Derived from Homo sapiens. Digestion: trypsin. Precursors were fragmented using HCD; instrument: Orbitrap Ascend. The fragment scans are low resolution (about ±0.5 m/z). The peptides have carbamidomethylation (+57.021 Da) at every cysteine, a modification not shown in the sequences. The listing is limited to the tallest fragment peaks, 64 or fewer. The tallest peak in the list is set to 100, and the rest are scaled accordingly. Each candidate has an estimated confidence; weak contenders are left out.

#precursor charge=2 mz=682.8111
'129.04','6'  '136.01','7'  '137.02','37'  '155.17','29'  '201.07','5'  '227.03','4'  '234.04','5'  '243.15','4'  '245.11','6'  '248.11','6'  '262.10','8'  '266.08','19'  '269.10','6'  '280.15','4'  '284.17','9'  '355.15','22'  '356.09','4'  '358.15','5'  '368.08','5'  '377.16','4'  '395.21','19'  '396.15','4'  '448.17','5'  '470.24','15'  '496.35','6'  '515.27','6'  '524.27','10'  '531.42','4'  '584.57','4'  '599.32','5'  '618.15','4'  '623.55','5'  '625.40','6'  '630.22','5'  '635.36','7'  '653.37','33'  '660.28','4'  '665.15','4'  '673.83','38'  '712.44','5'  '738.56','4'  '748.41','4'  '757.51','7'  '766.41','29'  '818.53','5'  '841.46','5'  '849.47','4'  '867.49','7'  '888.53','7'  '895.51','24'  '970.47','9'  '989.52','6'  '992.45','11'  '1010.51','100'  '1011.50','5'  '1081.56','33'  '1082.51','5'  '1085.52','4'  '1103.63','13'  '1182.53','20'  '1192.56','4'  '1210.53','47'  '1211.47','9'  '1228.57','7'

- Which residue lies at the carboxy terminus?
  K, that is, lysine.

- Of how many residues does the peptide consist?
  The peptide has 11 residues.

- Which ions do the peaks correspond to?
  155.17 [y1 +K(+8)], 269.10 [y2 +N], 515.27 [y4 +FV], 757.51 [y6 +NQ], 888.53 [y7 +M], 989.52 [y8 +T], 1103.63 [y9 +N], 262.10 [b2 +TC], 1210.53 [b10], 137.02 [y1-H2O], 625.40 [y5-H2O], 1085.52 [y9-H2O], 245.11 [b2-NH3], 358.15 [b3-H2O], 1192.56 [b10-H2O], 234.04 [a2], 1182.53 [a10], 673.83 [precursor-H2O++], 1211.47 [b10 M+1]

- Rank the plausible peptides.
  TCNTMNQFVNK(+8), probability 99%

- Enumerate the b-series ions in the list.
  b2 and b10.

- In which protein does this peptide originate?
  COP9 signalosome complex subunit 6 (COPS6, Q7L5N1), residues 298 to 308.

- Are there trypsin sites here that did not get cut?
  None were missed.